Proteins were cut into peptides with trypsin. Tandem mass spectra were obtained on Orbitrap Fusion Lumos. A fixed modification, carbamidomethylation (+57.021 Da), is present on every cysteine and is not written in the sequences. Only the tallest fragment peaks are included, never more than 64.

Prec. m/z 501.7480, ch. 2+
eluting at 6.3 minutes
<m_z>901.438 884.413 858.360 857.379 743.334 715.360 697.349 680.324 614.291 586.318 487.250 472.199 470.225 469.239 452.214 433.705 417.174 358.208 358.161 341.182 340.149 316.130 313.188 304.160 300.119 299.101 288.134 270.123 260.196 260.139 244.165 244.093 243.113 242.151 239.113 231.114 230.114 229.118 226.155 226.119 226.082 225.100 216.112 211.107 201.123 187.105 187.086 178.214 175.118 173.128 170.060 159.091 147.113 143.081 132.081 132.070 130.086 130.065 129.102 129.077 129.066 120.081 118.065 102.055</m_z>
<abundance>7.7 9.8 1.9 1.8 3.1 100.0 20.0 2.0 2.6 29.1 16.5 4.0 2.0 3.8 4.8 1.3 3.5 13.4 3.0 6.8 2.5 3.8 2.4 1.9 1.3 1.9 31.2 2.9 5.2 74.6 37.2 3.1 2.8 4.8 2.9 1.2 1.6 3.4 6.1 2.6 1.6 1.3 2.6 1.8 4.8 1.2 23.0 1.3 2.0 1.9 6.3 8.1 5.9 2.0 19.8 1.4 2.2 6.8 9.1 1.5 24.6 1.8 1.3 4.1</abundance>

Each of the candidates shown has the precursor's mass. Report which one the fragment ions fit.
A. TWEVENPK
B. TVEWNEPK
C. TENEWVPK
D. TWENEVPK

A fits best.

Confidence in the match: very strong, 99%
Annotation:
147.11,y1+
244.17,y2+
358.21,y3+
487.25,y4+
586.32,y5+
715.36,y6+
901.44,y7+
288.13,b2+
417.17,b3+
129.10,y1-H2O+
130.09,y1-NH3+
226.16,y2-H2O+
341.18,y3-NH3+
469.24,y4-H2O+
470.23,y4-NH3+
697.35,y6-H2O+
884.41,y7-NH3+
270.12,b2-H2O+
260.14,a2+
201.12,internal EV-CO
211.11,internal EV-H2O
226.08,internal EN-H2O
229.12,internal EV
244.09,internal EN
316.13,internal WE
340.15,internal EVE-H2O
358.16,internal EVE
472.20,internal EVEN
102.06,imm. E
159.09,imm. W